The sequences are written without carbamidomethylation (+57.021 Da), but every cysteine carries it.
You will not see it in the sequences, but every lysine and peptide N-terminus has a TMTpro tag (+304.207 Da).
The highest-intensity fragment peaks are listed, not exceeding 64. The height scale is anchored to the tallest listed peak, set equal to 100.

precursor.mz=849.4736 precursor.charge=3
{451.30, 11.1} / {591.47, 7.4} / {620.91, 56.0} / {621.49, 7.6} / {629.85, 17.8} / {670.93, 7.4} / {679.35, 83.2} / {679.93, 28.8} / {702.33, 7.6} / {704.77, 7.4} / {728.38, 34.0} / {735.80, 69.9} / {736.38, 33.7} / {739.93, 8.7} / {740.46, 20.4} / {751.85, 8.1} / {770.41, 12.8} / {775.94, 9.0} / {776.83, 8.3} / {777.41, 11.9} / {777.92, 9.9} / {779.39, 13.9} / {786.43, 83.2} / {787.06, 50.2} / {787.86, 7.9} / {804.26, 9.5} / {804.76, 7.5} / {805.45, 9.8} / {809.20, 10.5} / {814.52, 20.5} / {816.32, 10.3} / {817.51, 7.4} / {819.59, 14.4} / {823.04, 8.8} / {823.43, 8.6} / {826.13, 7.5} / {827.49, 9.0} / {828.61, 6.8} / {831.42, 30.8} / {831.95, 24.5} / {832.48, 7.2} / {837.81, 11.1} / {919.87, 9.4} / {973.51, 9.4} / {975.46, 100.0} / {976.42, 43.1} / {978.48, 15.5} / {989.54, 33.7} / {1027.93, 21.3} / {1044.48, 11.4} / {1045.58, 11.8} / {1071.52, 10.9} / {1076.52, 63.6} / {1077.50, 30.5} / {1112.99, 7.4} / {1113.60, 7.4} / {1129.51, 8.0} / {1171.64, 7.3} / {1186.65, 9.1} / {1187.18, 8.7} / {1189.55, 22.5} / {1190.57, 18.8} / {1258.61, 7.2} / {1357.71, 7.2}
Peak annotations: 975.46: y9; 1076.52: y10; 1189.55: y11; 779.39: y15^2; 1071.52: y20^2; 989.54: b6; 1258.61: b9; 1357.71: b10; 679.35: b10^2; 735.80: b11^2; 786.43: b12^2; 1027.93: b17^2; 1112.99: b19^2; 1186.65: b20^2; 1171.64: y11-H2O; 770.41: y15-H2O^2; 777.41: b12-H2O^2; 826.13: b13-H2O^2; 976.42: y9 iso1; 1077.50: y10 iso1; 1190.57: y11 iso1
Match: TLILDEPTAVLTPAEADGLFR (90%)
Modifications: only the fixed ones | Chemical formula: C109[13C]7H189N25[15N]2O36 | Mass error: +1.0 ppm | Share of listed intensity explained: 52% | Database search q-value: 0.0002 | Protein's organism: Streptomyces formicae

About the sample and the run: This sample is of Streptomyces formicae origin. The sample: material: whole-cell biomass; medium: SFM agar; time: 5 days growth. The protease here was trypsin. Acquired on Orbitrap Eclipse with CID. Expect fragment mass errors of up to 0.5 m/z.